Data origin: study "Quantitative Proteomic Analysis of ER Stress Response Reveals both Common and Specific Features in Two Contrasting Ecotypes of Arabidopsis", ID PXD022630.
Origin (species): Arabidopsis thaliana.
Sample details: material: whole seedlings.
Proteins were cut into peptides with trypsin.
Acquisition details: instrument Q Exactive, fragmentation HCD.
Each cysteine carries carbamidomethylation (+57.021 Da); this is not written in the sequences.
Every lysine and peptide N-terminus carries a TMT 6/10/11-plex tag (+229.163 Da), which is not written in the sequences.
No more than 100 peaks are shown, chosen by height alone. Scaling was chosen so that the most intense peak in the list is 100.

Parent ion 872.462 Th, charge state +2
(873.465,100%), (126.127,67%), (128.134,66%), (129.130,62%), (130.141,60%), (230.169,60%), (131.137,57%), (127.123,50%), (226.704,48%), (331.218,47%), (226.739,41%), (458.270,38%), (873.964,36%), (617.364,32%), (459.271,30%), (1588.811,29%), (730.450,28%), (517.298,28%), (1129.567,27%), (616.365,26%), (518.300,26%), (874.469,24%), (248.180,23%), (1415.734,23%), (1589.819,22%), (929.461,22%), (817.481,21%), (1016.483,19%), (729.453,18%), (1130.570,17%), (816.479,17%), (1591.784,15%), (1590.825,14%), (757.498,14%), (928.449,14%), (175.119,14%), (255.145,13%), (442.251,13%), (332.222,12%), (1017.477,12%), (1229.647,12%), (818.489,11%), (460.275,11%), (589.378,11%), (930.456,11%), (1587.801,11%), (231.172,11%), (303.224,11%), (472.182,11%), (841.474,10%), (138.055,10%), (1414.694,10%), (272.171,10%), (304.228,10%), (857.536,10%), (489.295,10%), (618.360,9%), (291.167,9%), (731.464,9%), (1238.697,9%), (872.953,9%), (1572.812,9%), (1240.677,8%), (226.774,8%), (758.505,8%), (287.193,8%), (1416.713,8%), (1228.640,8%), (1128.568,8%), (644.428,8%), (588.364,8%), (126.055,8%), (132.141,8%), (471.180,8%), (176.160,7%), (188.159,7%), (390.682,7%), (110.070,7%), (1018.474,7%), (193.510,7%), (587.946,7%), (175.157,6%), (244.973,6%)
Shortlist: {"TWVISPGSNDVSPR": "99%"}
Mods: only the fixed ones | Molecular formula: C74[13C]4H123N20[15N]O24 | Monoisotopic mass: 1742.9154 Da | Explained intensity: 43% | Cleavages seen: 8 of 13 | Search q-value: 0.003
Ions assigned:
reporter ion	126.127
reporter ion	128.134
reporter ion	129.130
reporter ion	130.141
intact tag	230.169
reporter ion	131.137
reporter ion	127.123
b1	331.218
y4	458.270
b2	517.298
b3	616.365
b4	729.453
b5	816.479
y9	928.449
y1	175.119
y2-NH3	255.145
b1 iso1	332.222
intact tag iso1	231.172
a1	303.224
y2	272.171
a2	489.295
y11	1128.568
a3	588.364
reporter ion iso1	132.141
internal-PGSND	471.180